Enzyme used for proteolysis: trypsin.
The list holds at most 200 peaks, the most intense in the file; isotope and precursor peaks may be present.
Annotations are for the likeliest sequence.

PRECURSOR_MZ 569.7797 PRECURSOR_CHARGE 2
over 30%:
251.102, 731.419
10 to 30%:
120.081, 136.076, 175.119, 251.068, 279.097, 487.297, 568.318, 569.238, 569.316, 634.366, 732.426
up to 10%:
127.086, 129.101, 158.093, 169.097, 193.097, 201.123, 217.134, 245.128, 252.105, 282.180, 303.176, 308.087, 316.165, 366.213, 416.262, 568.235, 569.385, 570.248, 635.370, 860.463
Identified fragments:
* 175.119 = y1 +R
* 303.176 = y2 +Q
* 416.262 = y3 +I
* 487.297 = y4 +A
* 634.366 = y5 +F
* 731.419 = y6 +P
* 366.213 = y6²⁺
* 860.463 = y7 +E
* 279.097 = b2 +DY
* 158.093 = y1-NH3
* 251.102 = a2
* 217.134 = internal-PF-CO
* 245.128 = internal-PF
* 316.165 = internal-PFA
* 120.081 = imm(F)
* 136.076 = imm(Y)
* 252.105 = a2+i
* 635.370 = y5+i
* 732.426 = y6+i
Call: DYEPFAIQR
Match confidence: 99%
Competing matches: none in contention
Chemical formula: C52H75N13O16
Calculated mass: 1137.5455 Da
Precursor error: -0.5 ppm
Matched intensity: 75%
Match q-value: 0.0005
From protein: Deoxyribodipyrimidine photo-lyase (phrB1, A0A918PZC6)
Location: 102-110
Order taken from the database: D1-Y2